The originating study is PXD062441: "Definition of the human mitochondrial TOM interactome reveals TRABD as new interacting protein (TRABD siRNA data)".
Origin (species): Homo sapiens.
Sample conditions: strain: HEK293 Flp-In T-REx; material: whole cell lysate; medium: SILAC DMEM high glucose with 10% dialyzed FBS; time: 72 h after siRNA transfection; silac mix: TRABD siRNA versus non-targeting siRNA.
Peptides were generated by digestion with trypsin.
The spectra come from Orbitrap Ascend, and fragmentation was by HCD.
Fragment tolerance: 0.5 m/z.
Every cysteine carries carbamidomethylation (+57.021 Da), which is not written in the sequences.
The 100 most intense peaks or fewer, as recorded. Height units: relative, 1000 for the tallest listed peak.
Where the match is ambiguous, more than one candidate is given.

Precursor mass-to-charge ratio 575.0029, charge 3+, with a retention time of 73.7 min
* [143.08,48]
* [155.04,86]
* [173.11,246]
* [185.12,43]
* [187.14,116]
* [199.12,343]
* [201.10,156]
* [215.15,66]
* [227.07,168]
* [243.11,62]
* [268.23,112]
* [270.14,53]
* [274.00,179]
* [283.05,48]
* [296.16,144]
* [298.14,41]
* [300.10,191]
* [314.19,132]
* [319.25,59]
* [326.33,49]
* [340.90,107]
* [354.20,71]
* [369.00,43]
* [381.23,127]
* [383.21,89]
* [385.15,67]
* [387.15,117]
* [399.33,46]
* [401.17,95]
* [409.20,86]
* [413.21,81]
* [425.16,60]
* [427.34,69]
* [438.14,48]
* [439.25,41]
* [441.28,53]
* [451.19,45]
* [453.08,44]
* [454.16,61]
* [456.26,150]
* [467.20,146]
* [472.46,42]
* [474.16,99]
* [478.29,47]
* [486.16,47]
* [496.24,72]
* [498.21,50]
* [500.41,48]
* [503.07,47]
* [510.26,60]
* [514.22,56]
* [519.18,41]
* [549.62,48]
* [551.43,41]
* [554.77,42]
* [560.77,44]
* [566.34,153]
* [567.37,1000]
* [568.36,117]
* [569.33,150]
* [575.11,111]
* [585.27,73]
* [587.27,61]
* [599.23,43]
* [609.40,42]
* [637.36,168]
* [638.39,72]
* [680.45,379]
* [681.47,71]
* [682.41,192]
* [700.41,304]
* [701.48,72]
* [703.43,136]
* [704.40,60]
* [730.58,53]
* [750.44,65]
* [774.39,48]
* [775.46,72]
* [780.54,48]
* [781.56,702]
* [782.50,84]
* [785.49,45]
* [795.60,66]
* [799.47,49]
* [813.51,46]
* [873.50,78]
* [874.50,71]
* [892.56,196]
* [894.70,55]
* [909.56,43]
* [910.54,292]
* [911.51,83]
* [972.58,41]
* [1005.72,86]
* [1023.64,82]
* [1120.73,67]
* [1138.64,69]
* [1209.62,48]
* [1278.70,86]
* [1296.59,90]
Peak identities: y1 at 155.04, y2 at 268.23, y3 at 381.23, y4 at 510.26, y5 at 567.37, y6 at 680.45, y6²⁺ at 340.90, y7 at 781.56, y8 at 910.54, y8²⁺ at 456.26, y9 at 1023.64, y11 at 1209.62, y12 at 1296.59, b2 at 227.07, b3 at 314.19, b4 at 427.34, b6 at 585.27, b7 at 700.41, b8 at 813.51, y8-H2O at 892.56, y12-H2O at 1278.70, b3-H2O at 296.16, b4-H2O at 409.20, b7-H2O at 682.41, a2 at 199.12, precursor-H2O³⁺ at 569.33, y5 iso1 at 568.36, y6 iso1 at 681.47, b7 iso1 at 701.48, y7 iso1 at 782.50, y8 iso1 at 911.51
Matches: {"ILSISADIETIGEILK(+8.01)": 0.99}
Modified residues: a heavy SILAC label on K16
Formula: C71[13C]6H135N15[15N]2O26
Monoisotopic mass: 1721.9906 Da
Precursor error: -2.2 ppm
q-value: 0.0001
Protein match: Heterogeneous nuclear ribonucleoprotein K (HNRNPK, P61978)
Location: 87-102
Neutral mass: 1721.987 Da
Residues whose order the peaks leave open: none